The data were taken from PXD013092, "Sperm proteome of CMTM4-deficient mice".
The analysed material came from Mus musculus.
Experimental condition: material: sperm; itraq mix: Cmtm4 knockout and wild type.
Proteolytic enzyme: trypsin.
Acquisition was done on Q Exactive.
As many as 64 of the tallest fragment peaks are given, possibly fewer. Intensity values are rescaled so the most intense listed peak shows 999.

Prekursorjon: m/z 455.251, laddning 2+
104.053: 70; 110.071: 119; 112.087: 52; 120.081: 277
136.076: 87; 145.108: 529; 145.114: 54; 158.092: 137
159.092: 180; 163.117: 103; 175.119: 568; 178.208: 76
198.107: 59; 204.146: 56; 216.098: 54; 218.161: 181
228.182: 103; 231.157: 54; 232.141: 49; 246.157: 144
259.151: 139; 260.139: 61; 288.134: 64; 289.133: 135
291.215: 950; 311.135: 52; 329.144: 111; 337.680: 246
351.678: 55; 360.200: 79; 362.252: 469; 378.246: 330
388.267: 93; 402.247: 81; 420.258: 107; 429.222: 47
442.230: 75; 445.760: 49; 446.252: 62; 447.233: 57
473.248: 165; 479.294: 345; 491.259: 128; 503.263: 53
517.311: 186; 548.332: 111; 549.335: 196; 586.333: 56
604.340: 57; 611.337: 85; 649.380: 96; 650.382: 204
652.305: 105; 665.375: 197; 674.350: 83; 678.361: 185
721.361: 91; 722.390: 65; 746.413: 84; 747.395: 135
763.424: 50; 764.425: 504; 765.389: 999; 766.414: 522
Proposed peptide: [iTRAQ4plex]-SGTTLMR (prob. 90%)
Mods: an iTRAQ 4-plex tag on the N-terminus; Molecular formula: C34[13C]3H68N11[15N]O12S; Calculated mass: 908.4871 Da; Explained intensity: 21%
Annotated peaks: imm(M) (104.053); imm(R-NH3) (112.087); whole tag (145.108); y1-NH3 (158.092); y1 (175.119); a1 (204.146); b1 (232.141); y2-NH3 (289.133); b4-H2O (473.248); b4 (491.259); y4-NH3 (503.263); b5-H2O (586.333); b5 (604.340); y6 (678.361)